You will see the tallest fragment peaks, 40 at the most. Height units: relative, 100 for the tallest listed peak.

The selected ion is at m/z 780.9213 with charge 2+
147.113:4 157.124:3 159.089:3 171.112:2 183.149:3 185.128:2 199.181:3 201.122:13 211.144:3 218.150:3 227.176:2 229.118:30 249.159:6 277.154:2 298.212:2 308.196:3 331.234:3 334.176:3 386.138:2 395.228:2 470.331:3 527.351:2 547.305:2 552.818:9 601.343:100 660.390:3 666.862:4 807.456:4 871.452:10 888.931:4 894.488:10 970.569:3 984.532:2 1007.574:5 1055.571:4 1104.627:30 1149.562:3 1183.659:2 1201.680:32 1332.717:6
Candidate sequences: {"VEMPPLSFLTDLAK": 0.99}
Chemical formula: C72H117N15O21S | Calculated monoisotopic mass: 1559.8269 Da | Share of listed intensity explained: 83% | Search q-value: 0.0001 | From protein: Inositol-tetrakisphosphate 1-kinase 1 (ITPK1, Q9SBA5) | Location: 246-259 | Taxon: Arabidopsis thaliana | Stretches of unproven order: V1-E2, T10-D11
What each peak is: y1 147.11, internal PL-CO 183.15, internal LA 185.13, a2 201.12, internal PL 211.14, y2 218.15, b2 229.12, internal PPL 308.20, y3 331.23, y7-H2O 2+ 395.23, y5 547.31, y10 2+ 552.82, y11 2+ 601.34, y6 660.39, y12 2+ 666.86, y7 807.46, y8 894.49, y9 1007.57, y10 1104.63, y11-H2O 1183.66, y11 1201.68, y12 1332.72

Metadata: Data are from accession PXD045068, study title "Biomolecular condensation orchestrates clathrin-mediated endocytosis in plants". Taxon: Arabidopsis thaliana. Conditions of this sample: strain: PSB-D; material: cell suspension culture. Digestion: trypsin. MS used: Q Exactive.